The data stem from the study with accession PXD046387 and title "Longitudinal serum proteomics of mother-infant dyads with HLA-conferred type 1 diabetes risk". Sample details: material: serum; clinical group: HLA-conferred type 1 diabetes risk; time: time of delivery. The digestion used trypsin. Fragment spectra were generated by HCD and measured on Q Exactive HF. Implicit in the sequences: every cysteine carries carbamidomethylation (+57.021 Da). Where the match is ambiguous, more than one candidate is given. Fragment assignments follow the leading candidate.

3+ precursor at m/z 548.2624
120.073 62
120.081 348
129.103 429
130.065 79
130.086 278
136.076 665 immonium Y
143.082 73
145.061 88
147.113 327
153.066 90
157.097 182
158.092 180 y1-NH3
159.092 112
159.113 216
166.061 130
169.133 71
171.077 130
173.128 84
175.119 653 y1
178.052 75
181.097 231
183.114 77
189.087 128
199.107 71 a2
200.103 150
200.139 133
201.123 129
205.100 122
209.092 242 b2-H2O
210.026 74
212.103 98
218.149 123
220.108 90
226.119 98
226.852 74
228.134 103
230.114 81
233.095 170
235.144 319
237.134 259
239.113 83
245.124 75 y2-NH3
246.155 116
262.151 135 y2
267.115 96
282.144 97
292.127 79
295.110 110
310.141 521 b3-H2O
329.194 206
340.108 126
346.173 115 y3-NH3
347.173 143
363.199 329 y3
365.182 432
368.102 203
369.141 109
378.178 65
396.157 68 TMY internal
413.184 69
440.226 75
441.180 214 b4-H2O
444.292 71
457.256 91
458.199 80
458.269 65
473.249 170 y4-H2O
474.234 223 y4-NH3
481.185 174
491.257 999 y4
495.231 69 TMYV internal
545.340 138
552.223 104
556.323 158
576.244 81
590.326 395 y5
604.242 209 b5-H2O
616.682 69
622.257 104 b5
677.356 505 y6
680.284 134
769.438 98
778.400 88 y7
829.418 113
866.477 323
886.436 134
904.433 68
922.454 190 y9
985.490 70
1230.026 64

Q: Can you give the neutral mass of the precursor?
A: With 1.00728 as the proton mass, (m/z − 1.00728) × 3 = 1641.765 Da.

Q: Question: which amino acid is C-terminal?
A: R = arginine.

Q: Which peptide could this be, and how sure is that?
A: EPTMYVGSTSVQTSR
Match probability: 99%
Not ruled out: none

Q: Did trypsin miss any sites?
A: Zero.

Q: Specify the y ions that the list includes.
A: y1, y2, y3, y4, y5, y6, y7 and y9.